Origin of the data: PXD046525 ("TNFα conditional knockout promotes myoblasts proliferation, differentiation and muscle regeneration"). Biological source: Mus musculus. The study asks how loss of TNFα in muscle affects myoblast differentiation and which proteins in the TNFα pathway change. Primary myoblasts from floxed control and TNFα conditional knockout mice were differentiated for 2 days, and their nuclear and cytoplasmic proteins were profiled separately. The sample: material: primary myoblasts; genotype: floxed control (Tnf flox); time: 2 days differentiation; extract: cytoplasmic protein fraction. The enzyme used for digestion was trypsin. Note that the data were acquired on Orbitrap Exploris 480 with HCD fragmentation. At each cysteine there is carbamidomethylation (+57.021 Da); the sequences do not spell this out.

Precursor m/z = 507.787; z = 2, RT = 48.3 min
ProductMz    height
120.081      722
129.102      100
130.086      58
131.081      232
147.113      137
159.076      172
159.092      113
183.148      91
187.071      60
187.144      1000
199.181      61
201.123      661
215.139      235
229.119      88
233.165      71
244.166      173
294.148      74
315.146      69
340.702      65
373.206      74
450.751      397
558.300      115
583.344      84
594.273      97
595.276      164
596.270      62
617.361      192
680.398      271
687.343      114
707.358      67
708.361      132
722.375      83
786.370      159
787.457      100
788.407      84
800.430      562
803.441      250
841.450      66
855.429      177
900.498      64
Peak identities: 147.113 (y1), 244.166 (y2), 558.300 (y4), 687.343 (y5), 800.430 (y6), 215.139 (b2), 129.102 (y1-H2O), 130.086 (y1-NH3), 187.144 (a2), 159.092 (imm. W)
Candidates, best first:
1. TILEWQPK (confident)
Molecular formula: C48H75N11O13 | Matched intensity: 35% | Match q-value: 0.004 | Protein's organism: Mus musculus | Measured neutral mass: 1013.559 Da